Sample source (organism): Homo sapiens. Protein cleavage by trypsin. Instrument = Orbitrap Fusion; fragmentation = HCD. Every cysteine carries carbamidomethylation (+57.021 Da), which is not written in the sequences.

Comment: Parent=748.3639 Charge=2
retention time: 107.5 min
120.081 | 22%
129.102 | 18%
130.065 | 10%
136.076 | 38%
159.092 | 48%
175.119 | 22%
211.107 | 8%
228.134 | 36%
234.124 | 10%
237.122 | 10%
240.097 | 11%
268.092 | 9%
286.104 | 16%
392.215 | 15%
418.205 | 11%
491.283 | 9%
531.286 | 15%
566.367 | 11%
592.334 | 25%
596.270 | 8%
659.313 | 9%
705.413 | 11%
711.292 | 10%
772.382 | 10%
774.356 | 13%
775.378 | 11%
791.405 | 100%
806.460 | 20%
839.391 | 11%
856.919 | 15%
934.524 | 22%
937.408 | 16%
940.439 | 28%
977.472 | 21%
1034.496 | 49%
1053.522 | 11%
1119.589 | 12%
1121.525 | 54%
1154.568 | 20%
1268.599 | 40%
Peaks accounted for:
mz,ion
120.08,imm(F)
175.12,y1
211.11,b2-NH3
228.13,b2
418.21,y3
531.29,y4
791.41,y6
977.47,y8
1034.50,y9
1121.53,y10
1268.60,y11
Interpretation: INFSGGEP(+15.99)FLQDR [likely]